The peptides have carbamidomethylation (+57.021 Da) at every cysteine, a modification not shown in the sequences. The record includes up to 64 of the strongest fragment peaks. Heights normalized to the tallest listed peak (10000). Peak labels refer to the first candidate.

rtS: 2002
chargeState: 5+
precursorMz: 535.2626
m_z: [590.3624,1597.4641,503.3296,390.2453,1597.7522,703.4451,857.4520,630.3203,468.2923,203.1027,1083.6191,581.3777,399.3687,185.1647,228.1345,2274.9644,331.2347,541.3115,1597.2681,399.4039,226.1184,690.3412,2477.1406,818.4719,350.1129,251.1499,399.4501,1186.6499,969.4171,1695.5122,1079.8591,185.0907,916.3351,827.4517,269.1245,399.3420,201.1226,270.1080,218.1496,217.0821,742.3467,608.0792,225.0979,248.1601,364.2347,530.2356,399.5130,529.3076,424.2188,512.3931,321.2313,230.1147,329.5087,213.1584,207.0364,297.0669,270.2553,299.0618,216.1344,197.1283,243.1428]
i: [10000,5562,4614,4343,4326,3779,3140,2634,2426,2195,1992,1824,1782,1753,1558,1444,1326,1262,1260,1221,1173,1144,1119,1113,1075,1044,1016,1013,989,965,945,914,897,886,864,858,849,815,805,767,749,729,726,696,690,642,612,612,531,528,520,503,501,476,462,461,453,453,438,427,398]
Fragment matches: 390.2453 y3 +SKR, 503.3296 y4 +I, 590.3624 y5 +S, 703.4451 y6 +L, 818.4719 y7 +D, 203.1027 b2 +TT, 185.0907 b2-H2O
Putative IDs:
* TTGTQISHDDGDGGRNEIDLSISKR [fairly confident, 90%]
Modified residues: none
Elemental formula: C107H178N36O44
Matched intensity: 30%
Bond coverage: 6 of 24
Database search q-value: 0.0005
Organism: Schistosoma mansoni

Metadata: Organism: Schistosoma mansoni. Digestion: trypsin.